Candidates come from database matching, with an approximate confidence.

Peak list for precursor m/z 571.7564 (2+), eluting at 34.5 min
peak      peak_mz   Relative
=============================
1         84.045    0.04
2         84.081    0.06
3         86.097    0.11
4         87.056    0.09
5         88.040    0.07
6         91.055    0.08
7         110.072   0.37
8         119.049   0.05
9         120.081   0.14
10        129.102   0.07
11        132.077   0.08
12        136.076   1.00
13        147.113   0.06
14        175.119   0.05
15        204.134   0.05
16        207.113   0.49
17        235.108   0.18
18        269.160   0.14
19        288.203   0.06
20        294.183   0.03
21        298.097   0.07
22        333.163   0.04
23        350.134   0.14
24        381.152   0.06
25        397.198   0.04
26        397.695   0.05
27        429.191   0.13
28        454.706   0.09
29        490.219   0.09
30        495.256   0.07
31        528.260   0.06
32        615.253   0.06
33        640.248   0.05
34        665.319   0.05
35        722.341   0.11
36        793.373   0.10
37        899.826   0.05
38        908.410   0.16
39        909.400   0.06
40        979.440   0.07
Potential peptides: {"YADAGHVC(cam)HL": "very strong, 99%"}
Elemental formula: C49H71N15O15S; Precursor mass error: +0.7 ppm; Explained intensity: 75%; Taxon: Homo sapiens; Measured neutral mass: 1141.498 Da; Stretches of unproven order: H9-L10
Annotated peaks:
- 136.076: immonium Y
- 207.113: a2
- 110.072: immonium H
- 235.108: b2
- 908.410: y8
- 269.160: y2
- 350.134: b3
- 429.191: y3
- 722.341: y6
- 86.097: immonium L/I
- 793.373: y7
- 454.706: y8^2+
- 490.219: y9^2+
- 979.440: y9
- 298.097: internal C(cam)H
- 88.040: immonium D
- 528.260: y4
- 381.152: internal DAGH
- 615.253: b6
- 665.319: y5
- 333.163: y5^2+

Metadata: The sample analysed here came from Homo sapiens. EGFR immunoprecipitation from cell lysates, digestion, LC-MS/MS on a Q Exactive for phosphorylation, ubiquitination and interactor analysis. Fragmented using HCD.